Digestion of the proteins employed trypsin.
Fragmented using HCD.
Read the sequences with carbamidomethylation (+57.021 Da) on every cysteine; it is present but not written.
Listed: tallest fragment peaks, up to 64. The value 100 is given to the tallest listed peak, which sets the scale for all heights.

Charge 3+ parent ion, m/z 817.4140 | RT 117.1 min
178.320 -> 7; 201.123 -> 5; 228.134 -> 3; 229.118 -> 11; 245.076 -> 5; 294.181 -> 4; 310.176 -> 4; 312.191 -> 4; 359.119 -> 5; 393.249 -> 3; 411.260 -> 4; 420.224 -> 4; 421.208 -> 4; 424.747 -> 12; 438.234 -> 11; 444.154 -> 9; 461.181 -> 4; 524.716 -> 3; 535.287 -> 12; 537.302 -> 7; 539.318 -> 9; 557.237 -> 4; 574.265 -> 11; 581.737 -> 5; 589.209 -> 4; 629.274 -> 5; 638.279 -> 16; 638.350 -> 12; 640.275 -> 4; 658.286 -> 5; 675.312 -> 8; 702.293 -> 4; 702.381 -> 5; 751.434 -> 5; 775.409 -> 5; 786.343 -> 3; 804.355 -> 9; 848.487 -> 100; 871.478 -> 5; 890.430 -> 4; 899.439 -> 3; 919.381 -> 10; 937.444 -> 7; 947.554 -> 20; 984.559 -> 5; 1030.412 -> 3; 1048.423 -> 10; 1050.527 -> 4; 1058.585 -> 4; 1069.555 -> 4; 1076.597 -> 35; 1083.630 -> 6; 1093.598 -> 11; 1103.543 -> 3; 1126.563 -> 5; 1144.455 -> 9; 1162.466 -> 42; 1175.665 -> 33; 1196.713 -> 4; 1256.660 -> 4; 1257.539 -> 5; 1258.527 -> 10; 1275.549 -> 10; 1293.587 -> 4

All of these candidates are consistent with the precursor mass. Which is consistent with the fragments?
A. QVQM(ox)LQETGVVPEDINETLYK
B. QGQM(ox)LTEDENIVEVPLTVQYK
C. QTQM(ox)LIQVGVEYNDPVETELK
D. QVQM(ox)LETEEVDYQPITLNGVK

B
b and y ions matched to peaks: 2 for A, 18 for B, 0 for C and 1 for D.

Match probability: 90%
Interpreted peaks:
  310.176 y2 +YK
  438.234 y3 +Q
  537.302 y4 +V
  638.350 y5 +T
  751.434 y6 +L
  848.487 y7 +P
  424.747 y7++
  947.554 y8 +V
  1076.597 y9 +E
  1175.665 y10 +V
  461.181 b4
  574.265 b5 +L
  675.312 b6 +T
  804.355 b7 +E
  919.381 b8 +D
  1048.423 b9 +E
  1162.466 b10 +N
  1275.549 b11 +I
  420.224 y3-H2O
  421.208 y3-NH3
  1058.585 y9-H2O
  444.154 b4-NH3
  557.237 b5-NH3
  658.286 b6-NH3
  786.343 b7-H2O
  1030.412 b9-H2O
  1144.455 b10-H2O
  1257.539 b11-H2O
  1258.527 b11-NH3
  201.123 int TV
  228.134 int NI
  229.118 int VE
  245.076 int ED
  294.181 int PLT-H2O
  312.191 int PLT
  359.119 int DEN
  411.260 int VPLT
  539.318 int PLTVQ
  702.381 int PLTVQY